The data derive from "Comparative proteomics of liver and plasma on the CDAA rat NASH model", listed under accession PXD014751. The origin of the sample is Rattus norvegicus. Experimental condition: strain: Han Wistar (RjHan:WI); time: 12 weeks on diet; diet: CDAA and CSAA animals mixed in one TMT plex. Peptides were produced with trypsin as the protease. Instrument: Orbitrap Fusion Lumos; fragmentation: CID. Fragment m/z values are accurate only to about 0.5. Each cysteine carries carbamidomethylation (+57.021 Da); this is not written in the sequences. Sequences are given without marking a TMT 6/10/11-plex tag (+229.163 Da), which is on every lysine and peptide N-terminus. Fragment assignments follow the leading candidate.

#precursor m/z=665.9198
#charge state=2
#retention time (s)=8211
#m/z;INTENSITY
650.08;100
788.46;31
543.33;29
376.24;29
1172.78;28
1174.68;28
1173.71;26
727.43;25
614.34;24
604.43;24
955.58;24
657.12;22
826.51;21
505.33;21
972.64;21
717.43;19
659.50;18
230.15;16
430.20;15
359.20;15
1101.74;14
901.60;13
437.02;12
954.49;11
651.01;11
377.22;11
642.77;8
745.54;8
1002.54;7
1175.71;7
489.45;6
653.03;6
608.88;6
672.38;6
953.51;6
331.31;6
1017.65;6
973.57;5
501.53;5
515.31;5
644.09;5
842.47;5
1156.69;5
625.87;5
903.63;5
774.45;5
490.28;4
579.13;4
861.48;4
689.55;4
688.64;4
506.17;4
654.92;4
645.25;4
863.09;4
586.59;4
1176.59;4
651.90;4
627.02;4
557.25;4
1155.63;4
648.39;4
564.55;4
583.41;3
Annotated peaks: 788.46 [y5] | 543.33 [b3] | 376.24 [y1] | 727.43 [b5] | 614.34 [b4] | 604.43 [y3] | 955.58 [b7] | 657.12 [parent-H2O²⁺] | 826.51 [b6] | 505.33 [y2] | 972.64 [y7] | 717.43 [y4] | 430.20 [b2] | 359.20 [b1] | 901.60 [y6] | 377.22 [y1+i] | 331.31 [a1] | 973.57 [y7+i] | 515.31 [a3] | 506.17 [y2+i]
First choice: EAIALVEK
Confidence: 0.99
Modifications: only the fixed ones; Calculated mass: 1329.8273 Da; Precursor mass error: -1.7 ppm; Bond coverage: 7 of 7; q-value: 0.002; Observed mass: 1329.825 Da; Residues whose order the peaks leave open: none